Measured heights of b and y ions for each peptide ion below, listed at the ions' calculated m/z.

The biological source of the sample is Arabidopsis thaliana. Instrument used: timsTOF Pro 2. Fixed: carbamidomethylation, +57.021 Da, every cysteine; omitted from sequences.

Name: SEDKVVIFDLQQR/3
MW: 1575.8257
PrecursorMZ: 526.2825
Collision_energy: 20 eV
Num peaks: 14
330.177 31 y5(2+)
431.236 75 y3
460.204 62 b4
517.264 93 b9(2+)
544.320 96 y4
559.272 64 b5
637.835 34 b11(2+)
658.341 60 b6
659.347 15 y5
680.883 74 y11(2+)
745.404 61 y12(2+)
771.425 100 b7
806.416 27 y6
1033.520 62 b9

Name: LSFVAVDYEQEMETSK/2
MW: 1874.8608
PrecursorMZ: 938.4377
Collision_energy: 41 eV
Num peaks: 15
348.192 21 b3
447.260 81 b4
464.235 54 y4
518.297 35 b5
595.276 46 y5
617.366 33 b6
724.318 49 y6
732.393 62 b7
852.377 43 y7
981.419 100 y8
1144.483 18 y9
1259.510 6 y10
1358.578 31 y11
1429.615 16 y12
1528.684 19 y13

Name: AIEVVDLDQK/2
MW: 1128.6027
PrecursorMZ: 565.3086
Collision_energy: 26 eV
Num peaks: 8
275.171 74 y2
314.171 100 b3
413.239 82 b4
503.282 75 y4
618.309 85 y5
717.378 83 y6
816.446 61 y7
945.489 45 y8

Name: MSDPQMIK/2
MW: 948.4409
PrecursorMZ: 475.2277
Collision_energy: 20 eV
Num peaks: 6
334.107 66 b3
391.237 84 y3
519.296 100 y4
616.349 100 y5
731.376 36 y6
818.408 94 y7

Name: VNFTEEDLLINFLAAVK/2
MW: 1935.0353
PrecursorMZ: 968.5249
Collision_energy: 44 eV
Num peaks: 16
361.187 71 b3
462.235 100 b4
501.340 63 y5
591.277 68 b5
648.408 58 y6
720.320 64 b6
762.451 6 y7
835.347 44 b7
875.535 32 y8
948.431 71 b8
988.619 67 y9
1061.515 44 b9
1101.703 28 y10
1174.599 45 b10
1216.730 34 y11
1474.815 39 y13

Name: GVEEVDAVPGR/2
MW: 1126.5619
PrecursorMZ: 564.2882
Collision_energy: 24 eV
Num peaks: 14
286.140 87 b3
329.193 56 y3
415.182 33 b4
428.262 32 y4
499.299 30 y5
514.251 60 b5
614.326 100 y6
700.315 49 b7
713.394 43 y7
799.383 42 b8
842.437 36 y8
896.436 37 b9
953.457 44 b10
971.479 25 y9